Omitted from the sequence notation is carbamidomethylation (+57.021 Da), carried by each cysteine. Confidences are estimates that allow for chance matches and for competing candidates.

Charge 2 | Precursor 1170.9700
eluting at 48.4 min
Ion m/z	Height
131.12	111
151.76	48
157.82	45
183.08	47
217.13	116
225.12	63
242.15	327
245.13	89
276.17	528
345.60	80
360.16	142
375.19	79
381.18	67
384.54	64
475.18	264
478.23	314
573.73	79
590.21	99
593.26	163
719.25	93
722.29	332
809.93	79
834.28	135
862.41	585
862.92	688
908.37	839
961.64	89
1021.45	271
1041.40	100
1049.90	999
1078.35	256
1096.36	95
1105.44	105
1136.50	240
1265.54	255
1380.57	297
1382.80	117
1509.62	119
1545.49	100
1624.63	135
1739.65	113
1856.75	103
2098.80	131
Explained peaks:
217.13 PF-CO internal
225.12 b_2-NH3
242.15 b_2
245.13 PF internal
276.17 y_2
360.16 PFD internal
475.18 PFDD internal
478.23 y_4
590.21 PFDDD internal
593.26 y_5
719.25 PFDDDE internal
722.29 y_6
908.37 y_7
1021.45 y_8
1041.40 y_17-NH3(2+)
1049.90 y_17(2+)
1105.44 y_18-NH3(2+)
1136.50 y_9
1265.54 y_10
1380.57 y_11
1509.62 y_12
1624.63 y_13
1739.65 y_14
2098.80 y_17
Top candidate: IQPFDDDEDEDIWEDSDTR isolated at M+1
Conf.: probable, 90%
PTMs: none | Cleavages seen: 13 of 18 | Source protein: Serine/threonine-protein phosphatase 6 regulatory subunit 2 (PPP6R2, O75170) | Location: 627-645 | Precursor neutral mass: 2339.925 Da (M+1 peak)

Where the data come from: The sample originates from Homo sapiens. The protease used was trypsin. Ion dissociation was performed by HCD.